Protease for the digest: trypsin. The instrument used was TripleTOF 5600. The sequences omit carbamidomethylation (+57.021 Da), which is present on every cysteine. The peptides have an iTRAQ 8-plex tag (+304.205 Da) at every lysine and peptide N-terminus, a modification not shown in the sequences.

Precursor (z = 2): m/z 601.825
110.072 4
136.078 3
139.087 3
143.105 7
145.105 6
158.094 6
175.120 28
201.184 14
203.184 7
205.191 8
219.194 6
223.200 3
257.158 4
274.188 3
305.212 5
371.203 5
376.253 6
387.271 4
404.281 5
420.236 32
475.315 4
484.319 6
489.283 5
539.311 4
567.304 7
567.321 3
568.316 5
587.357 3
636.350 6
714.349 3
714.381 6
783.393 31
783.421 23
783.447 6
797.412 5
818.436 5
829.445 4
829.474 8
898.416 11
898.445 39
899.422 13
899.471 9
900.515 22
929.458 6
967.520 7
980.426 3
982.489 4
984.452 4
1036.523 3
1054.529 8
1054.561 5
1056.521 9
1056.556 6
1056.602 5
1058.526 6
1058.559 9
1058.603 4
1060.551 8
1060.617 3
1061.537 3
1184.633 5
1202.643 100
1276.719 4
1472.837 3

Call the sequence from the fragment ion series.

Taking the precursor at m/z 601.825 with its charge of 2+, we get a neutral mass of 1201.635 Da.

The y ladder begins at 19.018 (water plus a proton) and is read from the C-terminus:
y1 175.120: +156.102 = R
y2 274.188: +99.068 = V
y4 489.283: +215.095 = a gap, perhaps N + T, or Q + S
y5 636.350: +147.067 = F
y6 783.421: +147.071 = F
Difference between MH+ and the last y ion: 419.22 = D with the terminal +304.21

b series, N-terminal end first, starting from the mass of a proton (1.007):
b1 420.236: +419.229 = D with the terminal +304.21
b2 567.304: +147.068 = F
b3 714.381: +147.077 = F
b5 929.458: +215.077 = a gap, perhaps N + T, or Q + S
Subtracting water and the last b ion from MH+: 255.17 = a gap, perhaps R + V

The steps fix DFF[215.077]VR, where a mass stands for residues that they leave open.

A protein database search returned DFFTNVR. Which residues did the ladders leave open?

215.077 Da is TN, whose residues add up to 215.091.
Total: 1201.640 Da calculated, 1201.635 Da from the precursor.

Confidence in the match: 0.99
Peak labels: [(175.120, "y1"), (274.188, "y2"), (489.283, "y4"), (636.350, "y5"), (783.421, "y6"), (420.236, "b1"), (567.304, "b2"), (714.381, "b3"), (929.458, "b5"), (158.094, "y1-NH3"), (257.158, "y2-NH3"), (371.203, "y3-NH3"), (797.412, "b4-H2O"), (539.311, "a2"), (305.212, "intact tag")]